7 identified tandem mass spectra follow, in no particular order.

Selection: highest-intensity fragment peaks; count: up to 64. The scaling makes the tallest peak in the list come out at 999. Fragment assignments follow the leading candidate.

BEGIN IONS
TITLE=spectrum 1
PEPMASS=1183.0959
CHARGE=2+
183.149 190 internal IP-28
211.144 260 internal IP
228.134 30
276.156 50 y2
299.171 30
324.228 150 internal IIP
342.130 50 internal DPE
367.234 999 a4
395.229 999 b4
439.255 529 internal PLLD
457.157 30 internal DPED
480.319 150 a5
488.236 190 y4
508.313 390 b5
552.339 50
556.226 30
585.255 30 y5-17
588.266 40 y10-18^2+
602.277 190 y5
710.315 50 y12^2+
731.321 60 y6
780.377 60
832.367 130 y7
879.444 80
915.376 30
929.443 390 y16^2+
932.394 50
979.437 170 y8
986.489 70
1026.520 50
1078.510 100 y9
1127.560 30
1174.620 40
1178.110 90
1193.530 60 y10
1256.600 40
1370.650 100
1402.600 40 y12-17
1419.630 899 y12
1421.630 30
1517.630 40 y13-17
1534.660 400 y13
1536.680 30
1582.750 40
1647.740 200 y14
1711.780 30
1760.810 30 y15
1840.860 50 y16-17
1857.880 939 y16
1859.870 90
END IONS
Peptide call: [-17.0265]-QLGIIPLLDPEDVFTENPDEK
P(correct): 99%
Explained intensity: 89%; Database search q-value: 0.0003; Precursor neutral mass: 2364.177 Da

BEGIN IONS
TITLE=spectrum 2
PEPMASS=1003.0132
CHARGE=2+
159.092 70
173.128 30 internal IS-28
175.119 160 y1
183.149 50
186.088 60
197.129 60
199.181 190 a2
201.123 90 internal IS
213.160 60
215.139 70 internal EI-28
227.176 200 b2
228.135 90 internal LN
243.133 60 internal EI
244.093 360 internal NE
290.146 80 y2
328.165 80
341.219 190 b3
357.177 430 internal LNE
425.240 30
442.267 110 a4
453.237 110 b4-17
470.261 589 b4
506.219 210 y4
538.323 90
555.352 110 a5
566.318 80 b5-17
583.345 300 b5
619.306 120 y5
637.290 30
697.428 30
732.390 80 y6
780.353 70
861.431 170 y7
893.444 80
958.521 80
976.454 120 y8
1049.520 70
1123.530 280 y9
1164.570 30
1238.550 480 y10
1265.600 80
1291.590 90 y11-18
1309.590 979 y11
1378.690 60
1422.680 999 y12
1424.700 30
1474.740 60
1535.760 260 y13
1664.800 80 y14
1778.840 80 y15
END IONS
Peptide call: LLNEIIADFDEIISEDR
P(correct): 99%
Explained intensity: 87%; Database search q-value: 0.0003; Precursor neutral mass: 2004.012 Da

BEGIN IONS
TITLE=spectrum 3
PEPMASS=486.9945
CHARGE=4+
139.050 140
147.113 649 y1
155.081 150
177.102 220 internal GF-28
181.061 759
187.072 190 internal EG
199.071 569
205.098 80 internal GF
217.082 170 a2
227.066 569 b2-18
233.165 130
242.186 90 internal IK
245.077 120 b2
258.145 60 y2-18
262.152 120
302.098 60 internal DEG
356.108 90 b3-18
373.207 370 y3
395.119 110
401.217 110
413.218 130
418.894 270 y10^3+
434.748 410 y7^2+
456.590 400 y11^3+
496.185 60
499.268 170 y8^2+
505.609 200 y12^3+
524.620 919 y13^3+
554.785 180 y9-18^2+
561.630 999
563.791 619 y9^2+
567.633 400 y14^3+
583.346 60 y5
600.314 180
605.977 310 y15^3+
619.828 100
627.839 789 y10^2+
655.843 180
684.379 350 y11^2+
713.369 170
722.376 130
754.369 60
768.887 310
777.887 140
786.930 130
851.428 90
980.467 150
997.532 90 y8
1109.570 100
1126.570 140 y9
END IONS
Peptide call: EDEGFIKEEERPLPEK
P(correct): 99%
Explained intensity: 61%; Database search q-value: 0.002; Precursor neutral mass: 1943.949 Da

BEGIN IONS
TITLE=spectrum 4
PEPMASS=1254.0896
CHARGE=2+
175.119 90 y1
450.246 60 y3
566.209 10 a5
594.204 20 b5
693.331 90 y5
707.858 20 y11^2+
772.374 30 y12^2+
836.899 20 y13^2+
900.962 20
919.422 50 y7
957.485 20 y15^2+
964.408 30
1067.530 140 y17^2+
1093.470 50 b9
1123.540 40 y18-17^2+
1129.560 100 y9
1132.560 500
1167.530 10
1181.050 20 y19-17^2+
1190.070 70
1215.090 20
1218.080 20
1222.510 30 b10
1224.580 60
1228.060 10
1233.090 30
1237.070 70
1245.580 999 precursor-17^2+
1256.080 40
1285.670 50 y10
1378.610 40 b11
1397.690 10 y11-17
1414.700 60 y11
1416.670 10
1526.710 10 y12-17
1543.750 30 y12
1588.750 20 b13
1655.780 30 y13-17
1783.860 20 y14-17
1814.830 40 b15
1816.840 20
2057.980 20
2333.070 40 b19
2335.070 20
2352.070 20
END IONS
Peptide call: EDEGYIKEEERPLPENEFQR
P(correct): 99%
Explained intensity: 69%; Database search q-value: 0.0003; Precursor neutral mass: 2506.165 Da

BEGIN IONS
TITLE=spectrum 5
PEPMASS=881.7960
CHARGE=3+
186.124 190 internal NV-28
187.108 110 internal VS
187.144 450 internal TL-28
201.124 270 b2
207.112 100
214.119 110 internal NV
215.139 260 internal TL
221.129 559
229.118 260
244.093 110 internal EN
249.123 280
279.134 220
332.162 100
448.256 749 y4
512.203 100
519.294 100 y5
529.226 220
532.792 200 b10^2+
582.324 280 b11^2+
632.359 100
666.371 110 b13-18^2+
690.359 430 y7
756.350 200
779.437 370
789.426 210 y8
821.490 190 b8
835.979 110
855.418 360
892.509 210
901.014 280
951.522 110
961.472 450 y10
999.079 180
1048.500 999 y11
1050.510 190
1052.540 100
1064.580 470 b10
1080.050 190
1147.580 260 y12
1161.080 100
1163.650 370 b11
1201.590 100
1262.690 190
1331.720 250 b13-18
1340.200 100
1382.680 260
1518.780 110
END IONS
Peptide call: SLGVHTLIENVVSFVSGDVGNAPGFK
P(correct): 90%
Explained intensity: 56%; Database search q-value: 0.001; Precursor neutral mass: 2642.366 Da

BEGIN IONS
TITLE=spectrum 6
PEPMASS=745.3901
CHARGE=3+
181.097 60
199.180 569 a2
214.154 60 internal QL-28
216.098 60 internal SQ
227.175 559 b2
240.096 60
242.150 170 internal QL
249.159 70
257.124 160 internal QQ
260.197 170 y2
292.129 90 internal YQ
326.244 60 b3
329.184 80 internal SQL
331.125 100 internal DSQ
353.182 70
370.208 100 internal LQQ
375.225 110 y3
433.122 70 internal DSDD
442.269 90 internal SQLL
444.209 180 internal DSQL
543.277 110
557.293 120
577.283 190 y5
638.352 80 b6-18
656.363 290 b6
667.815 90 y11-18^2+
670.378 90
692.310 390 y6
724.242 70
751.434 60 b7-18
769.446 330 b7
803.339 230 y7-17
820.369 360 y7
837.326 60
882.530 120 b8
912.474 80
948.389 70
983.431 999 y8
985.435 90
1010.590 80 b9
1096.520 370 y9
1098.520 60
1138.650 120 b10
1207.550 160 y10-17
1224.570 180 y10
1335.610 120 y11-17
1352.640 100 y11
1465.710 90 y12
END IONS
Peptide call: LLVDSQLLQQLYQDSDDLK
P(correct): 99%
Explained intensity: 87%; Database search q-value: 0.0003; Precursor neutral mass: 2233.148 Da

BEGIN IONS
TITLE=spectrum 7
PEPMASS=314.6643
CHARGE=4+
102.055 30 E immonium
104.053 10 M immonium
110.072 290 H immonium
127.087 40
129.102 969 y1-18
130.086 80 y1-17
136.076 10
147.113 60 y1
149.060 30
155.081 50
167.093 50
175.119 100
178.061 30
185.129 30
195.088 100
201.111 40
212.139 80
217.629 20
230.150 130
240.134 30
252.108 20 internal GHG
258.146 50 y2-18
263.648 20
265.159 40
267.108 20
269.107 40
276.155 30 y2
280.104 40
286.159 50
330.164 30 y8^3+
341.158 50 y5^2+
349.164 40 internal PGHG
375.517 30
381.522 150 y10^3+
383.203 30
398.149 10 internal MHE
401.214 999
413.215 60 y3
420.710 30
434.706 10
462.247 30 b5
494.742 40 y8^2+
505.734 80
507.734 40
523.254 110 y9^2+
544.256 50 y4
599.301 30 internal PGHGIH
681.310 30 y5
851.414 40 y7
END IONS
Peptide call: LPGHGIHMHEK
P(correct): 99%
Explained intensity: 50%; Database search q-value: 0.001; Precursor neutral mass: 1254.628 Da

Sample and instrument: The material is from Mus musculus. The proteins had been digested by trypsin. Note that the instrument was Q Exactive.